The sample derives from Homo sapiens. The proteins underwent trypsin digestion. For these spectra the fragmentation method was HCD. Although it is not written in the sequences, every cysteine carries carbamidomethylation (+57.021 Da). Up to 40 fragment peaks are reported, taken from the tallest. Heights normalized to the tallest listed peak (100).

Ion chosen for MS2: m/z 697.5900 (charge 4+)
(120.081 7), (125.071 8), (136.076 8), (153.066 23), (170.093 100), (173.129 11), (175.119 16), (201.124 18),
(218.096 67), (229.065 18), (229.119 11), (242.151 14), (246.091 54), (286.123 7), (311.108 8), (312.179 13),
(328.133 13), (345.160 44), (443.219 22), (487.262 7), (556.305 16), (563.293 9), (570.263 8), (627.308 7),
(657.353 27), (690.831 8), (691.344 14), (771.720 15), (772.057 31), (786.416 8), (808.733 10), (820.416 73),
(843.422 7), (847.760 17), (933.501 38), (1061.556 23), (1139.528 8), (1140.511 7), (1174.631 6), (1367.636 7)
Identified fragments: 175.119 (y1), 312.179 (y2), 443.219 (y3), 556.305 (y4), 657.353 (y5), 820.416 (y6), 933.501 (y7), 1061.556 (y8), 771.720 (y19 3+), 847.760 (y21 3+), 246.091 (b2), 345.160 (b3), 229.065 (b2-NH3), 328.133 (b3-NH3), 218.096 (a2), 201.124 (int VE-CO), 229.119 (int VE), 242.151 (int QL), 563.293 (int PSQHI), 120.081 (Imm-F), 136.076 (Imm-Y), 772.057 (y19 3+ 13C)
Peptide call: NMVEPSQHIFDDAQLQIYTLMHR isolated at M+1, toss-up, 60% / NMVEPSQ(deam)HIFDDAQLQIYTLMHR, long shot, 15% / NMVEPSQHIFDDAQ(deam)LQIYTLMHR, long shot, 10%
Protein match: Regulator of G-protein signaling 20 (RGS20, O76081)
Position in protein: 340-362
Species: Homo sapiens
Neutral mass: 2786.331 Da (M+1 peak)